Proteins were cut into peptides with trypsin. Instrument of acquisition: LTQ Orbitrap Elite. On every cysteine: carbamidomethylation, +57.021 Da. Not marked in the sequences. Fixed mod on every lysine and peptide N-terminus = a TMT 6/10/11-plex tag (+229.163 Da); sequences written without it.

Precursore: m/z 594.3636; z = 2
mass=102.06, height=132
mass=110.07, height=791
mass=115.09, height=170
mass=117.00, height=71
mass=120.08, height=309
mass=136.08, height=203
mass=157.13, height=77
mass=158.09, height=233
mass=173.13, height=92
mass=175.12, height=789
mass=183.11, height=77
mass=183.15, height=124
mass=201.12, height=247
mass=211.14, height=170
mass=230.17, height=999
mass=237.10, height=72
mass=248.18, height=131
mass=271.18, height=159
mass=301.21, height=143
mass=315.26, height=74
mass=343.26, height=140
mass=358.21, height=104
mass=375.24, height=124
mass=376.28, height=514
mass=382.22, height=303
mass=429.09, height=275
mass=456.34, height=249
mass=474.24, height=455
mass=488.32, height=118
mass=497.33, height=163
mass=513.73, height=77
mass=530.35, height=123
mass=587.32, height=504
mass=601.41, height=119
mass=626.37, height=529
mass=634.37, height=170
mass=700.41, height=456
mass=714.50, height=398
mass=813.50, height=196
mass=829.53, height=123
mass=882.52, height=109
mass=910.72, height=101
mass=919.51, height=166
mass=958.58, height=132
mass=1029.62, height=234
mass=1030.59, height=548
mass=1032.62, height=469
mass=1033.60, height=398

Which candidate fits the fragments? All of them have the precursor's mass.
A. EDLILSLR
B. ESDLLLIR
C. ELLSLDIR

Choice A (EDLILSLR). A count of matched b and y ions gives 11 for A, 2 for B and 2 for C.

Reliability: 99%
Fragment assignments:
| m/z | ion |
|---|---|
| 102.06 | E immonium |
| 158.09 | y1-NH3 |
| 175.12 | y1 |
| 230.17 | tag ion |
| 271.18 | y2-NH3 |
| 301.21 | y5++ |
| 358.21 | y3-NH3 |
| 375.24 | y3 |
| 474.24 | b2 |
| 488.32 | y4 |
| 587.32 | b3 |
| 601.41 | y5 |
| 700.41 | b4 |
| 714.50 | y6 |
| 813.50 | b5 |
| 829.53 | y7 |
| 882.52 | b6-H2O |